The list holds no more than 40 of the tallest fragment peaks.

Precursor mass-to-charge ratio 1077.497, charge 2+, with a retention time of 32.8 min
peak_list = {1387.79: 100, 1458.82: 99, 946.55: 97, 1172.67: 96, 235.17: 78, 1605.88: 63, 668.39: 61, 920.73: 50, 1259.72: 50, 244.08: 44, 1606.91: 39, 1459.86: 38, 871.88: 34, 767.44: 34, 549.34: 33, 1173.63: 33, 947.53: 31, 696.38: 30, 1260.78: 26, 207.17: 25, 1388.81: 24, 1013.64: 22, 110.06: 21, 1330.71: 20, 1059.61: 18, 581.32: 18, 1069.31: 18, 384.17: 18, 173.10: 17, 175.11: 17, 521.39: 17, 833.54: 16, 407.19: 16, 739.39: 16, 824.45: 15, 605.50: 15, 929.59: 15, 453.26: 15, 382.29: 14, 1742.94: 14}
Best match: DGAAPHFAGASPEPGTQGETTR
ID confidence: firm, 99%
Mods: none
Explained intensity: 82%
Backbone bonds with an ion: 12 of 21
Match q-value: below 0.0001
From protein: Uncharacterized protein (TGME49_295650, A0A125YFC5)
Residues: 34-55
Protein's organism: Toxoplasma gondii
Order not shown by the fragments: D1-G2, P12-E13, P14-T21
Peak assignments:
- Imm-H, 110.06
- b(2), 173.10
- y(1), 175.11
- b(3), 244.08
- a(5), 384.17
- a(6), 521.39
- b(6), 549.34
- a(7), 668.39
- b(7), 696.38
- a(8), 739.39
- b(8), 767.44
- b(9), 824.45
- y(17) 2+, 871.88
- y(18) 2+, 920.73
- y(9)-NH3, 929.59
- y(9), 946.55
- y(9) iso1, 947.53
- y(11), 1172.67
- y(11) iso1, 1173.63
- y(12), 1259.72
- y(12) iso1, 1260.78
- y(13), 1330.71
- y(14), 1387.79
- y(14) iso1, 1388.81
- y(15), 1458.82
- y(15) iso1, 1459.86
- y(16), 1605.88
- y(16) iso1, 1606.91
- y(17), 1742.94

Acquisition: The sample derives from Toxoplasma gondii. Protein digestion was performed with trypsin. Spectra were acquired on Orbitrap Eclipse. MS2 resolution: low (0.5 m/z tolerance).